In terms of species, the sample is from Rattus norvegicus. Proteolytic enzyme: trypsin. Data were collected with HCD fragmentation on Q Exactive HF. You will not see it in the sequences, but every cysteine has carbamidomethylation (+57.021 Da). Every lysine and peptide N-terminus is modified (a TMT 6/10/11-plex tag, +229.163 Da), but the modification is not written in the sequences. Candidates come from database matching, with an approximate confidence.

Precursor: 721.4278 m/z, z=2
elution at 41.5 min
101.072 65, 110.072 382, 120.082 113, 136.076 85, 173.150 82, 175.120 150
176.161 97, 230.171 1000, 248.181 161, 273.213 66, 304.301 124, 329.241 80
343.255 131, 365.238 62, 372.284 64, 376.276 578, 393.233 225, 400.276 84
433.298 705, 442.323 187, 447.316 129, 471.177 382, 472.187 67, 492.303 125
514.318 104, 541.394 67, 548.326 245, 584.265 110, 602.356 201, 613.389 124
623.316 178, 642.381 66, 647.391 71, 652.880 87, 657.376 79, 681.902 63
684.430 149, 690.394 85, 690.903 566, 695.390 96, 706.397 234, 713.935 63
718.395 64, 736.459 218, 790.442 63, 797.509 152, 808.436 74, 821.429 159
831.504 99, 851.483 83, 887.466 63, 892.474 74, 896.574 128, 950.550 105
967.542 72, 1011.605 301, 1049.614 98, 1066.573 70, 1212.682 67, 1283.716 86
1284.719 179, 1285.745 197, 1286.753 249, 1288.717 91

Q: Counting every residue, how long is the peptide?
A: Number of residues: 9.

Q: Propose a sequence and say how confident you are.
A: YVVDGGFVK
Est. probability: 99%

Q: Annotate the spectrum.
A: 120.082 [imm. F]; 136.076 [imm. Y]; 230.171 [whole tag]; 365.238 [a_1]; 376.276 [y_1]; 393.233 [b_1]; 492.303 [b_2]; 706.397 [b_4]; 736.459 [y_5]; 851.483 [y_6]; 950.550 [y_7]; 1049.614 [y_8]; 1066.573 [b_8]